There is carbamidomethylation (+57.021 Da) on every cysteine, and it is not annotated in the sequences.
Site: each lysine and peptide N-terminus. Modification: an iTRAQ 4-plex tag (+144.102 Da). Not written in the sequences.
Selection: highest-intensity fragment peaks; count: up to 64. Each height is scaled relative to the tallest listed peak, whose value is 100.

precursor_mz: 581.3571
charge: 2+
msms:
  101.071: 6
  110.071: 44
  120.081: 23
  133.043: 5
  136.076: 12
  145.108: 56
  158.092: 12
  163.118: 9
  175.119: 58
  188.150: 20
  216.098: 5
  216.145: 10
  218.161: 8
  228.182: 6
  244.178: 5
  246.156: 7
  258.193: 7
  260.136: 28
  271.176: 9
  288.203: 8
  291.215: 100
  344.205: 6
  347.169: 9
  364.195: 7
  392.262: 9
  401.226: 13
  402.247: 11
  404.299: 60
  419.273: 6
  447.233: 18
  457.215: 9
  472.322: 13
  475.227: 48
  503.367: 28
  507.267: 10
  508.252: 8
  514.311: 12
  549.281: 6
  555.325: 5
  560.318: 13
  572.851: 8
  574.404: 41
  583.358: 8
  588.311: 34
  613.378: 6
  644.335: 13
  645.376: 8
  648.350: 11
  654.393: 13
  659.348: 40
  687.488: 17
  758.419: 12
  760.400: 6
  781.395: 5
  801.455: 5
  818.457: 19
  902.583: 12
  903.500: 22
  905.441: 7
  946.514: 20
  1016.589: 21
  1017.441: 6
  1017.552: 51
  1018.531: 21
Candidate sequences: {"DSQLAVLK": "99%"}
PTMs: only the fixed ones
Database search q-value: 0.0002
Taxon: Mus musculus
Observed mass: 1160.700 Da
Assignments: 101.071 is imm(Q) | 145.108 is intact tag | 216.098 is int. SQ | 260.136 is b1 | 291.215 is y1 | 347.169 is b2 | 404.299 is y2 | 447.233 is a3 | 457.215 is b3-H2O | 475.227 is b3 | 503.367 is y3 | 560.318 is a4 | 574.404 is y4 | 588.311 is b4 | 659.348 is b5 | 687.488 is y5 | 758.419 is b6 | 902.583 is y7

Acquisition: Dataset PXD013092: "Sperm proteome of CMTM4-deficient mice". The sample analysed here came from Mus musculus. Sample conditions: material: sperm; itraq mix: Cmtm4 knockout and wild type. Proteins were subjected to digestion with trypsin. Data acquired on Q Exactive.